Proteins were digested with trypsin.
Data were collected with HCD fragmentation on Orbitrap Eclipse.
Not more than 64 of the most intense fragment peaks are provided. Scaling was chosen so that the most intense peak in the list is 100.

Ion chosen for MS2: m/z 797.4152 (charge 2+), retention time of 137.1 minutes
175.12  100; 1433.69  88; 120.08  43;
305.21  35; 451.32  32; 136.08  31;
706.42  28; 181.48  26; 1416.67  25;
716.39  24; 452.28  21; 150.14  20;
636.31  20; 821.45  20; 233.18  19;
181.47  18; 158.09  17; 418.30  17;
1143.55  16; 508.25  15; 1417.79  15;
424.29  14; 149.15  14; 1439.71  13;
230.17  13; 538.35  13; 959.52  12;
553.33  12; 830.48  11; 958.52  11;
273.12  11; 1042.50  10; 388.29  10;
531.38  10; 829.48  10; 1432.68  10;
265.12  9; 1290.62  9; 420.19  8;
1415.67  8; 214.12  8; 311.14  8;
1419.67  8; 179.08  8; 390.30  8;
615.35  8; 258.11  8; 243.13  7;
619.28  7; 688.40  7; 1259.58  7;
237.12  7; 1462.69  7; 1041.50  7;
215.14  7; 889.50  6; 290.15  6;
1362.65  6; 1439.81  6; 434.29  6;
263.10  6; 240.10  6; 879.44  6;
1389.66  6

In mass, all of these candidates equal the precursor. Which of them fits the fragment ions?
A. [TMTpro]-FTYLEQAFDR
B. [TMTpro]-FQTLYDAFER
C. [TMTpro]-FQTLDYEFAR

It's A: [TMTpro]-FTYLEQAFDR. The b and y ions that match come to 10 for A, 2 for B and 2 for C.

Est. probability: 0.99
Marked peaks: y1 at 175.12; F immonium at 120.08; intact tag at 305.21; Y immonium at 136.08; b3 at 716.39; b1 at 452.28; y5 at 636.31; y1-NH3 at 158.09; y4 at 508.25; a1 at 424.29; b5 iso1 at 959.52; b2 at 553.33; b5 at 958.52; y2-NH3 at 273.12; b4 at 829.48; y3-NH3 at 420.19; y5-NH3 at 619.28; a3 at 688.40; y8 at 1041.50; y2 at 290.15